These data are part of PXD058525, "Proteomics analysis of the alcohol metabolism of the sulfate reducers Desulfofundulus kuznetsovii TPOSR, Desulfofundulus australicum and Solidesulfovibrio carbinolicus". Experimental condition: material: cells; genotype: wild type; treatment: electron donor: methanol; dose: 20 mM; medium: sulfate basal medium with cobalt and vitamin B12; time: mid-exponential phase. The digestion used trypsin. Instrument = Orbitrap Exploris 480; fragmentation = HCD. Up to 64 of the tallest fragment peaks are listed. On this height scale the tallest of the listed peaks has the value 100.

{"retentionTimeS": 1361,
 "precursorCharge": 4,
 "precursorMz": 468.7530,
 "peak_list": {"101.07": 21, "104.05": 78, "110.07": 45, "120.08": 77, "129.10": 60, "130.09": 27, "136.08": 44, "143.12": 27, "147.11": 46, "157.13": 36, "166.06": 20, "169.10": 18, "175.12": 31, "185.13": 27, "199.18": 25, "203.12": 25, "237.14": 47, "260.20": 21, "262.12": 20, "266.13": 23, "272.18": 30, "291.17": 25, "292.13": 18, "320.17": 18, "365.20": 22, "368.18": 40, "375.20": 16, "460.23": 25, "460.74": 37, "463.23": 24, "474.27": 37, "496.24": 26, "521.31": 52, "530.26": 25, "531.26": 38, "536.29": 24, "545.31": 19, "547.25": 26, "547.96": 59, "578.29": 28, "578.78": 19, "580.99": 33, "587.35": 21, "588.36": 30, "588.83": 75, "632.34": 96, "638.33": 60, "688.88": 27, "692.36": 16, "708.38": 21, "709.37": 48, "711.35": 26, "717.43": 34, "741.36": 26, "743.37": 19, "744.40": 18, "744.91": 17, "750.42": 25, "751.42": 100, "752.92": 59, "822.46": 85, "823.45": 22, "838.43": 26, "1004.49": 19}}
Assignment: MVHQLSSTRDPVFNLK
Match confidence: 0.99
Alternatives: none
Modified residues: none; Molecular formula: C82H134N24O24S; Explained intensity: 49%; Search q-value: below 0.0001
Peak annotations: 147.11 [y1 +K] | 260.20 [y2 +L] | 521.31 [y4 +FN] | 717.43 [y6 +PV] | 545.31 [y9²⁺ +TRD] | 588.83 [y10²⁺ +S] | 632.34 [y11²⁺ +S] | 688.88 [y12²⁺ +L] | 752.92 [y13²⁺ +Q] | 547.96 [y14³⁺ +H] | 580.99 [y15³⁺ +V] | 368.18 [b3 +MVH] | 496.24 [b4 +Q] | 578.29 [b10²⁺] | 129.10 [y1-H2O] | 130.09 [y1-NH3] | 744.40 [y13-NH3²⁺] | 741.36 [b13-NH3²⁺] | 203.12 [a2] | 237.14 [internal VH] | 262.12 [internal FN] | 266.13 [internal HQ] | 365.20 [internal VHQ] | 101.07 [imm Q] | 104.05 [imm M] | 110.07 [imm H] | 120.08 [imm F]
Further peaks fit a co-eluting peptide: IAYLVAER, 2+, precursor 467.78. Ions: 175.12 [y1] | 185.13 [b2] | 375.20 [y3] | 474.27 [y4] | 587.35 [y5] | 750.42 [y6]